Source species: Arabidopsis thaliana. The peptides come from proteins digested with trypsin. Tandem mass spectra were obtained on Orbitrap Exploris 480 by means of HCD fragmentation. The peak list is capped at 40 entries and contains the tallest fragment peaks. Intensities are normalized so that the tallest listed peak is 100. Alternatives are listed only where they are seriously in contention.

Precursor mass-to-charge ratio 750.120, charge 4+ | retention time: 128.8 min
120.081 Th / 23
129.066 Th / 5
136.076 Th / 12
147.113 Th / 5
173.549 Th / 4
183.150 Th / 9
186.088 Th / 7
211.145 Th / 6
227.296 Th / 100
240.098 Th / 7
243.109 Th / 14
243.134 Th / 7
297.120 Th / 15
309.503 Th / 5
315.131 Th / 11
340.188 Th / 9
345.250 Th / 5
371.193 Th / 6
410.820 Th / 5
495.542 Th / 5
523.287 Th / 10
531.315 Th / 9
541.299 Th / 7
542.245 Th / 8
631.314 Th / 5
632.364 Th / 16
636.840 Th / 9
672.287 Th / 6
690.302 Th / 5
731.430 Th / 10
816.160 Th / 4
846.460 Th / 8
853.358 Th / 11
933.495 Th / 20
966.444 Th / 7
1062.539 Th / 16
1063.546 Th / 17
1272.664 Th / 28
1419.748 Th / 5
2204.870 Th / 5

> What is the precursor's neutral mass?
2996.451 Da, found by subtracting 1.00728 from the m/z and multiplying the difference by 4.

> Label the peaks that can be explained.
147.113  y1
345.250  y3
531.315  y5
632.364  y6
731.430  y7
846.460  y8
933.495  y9
1062.539  y10
1272.664  y12
636.840  y12^2
1419.748  y13
315.131  b3
541.299  b5
690.302  b6
853.358  b7
966.444  b8
297.120  b3-H2O
523.287  b5-H2O
672.287  b6-H2O
183.150  int(PI-CO)
186.088  int(GQ)
211.145  int(PI)
243.109  int(GGQ)
243.134  int(IE)
340.188  int(PIE)
371.193  int(IEQ)
542.245  int(PIESD)
120.081  imm(F)
136.076  imm(Y)
1063.546  y10 iso1

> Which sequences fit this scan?
EGQILC(mmts)YIEQLGGQFPIESDVTGEVVK (very high, 99%)

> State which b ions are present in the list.
b3, b5, b6, b7 and b8.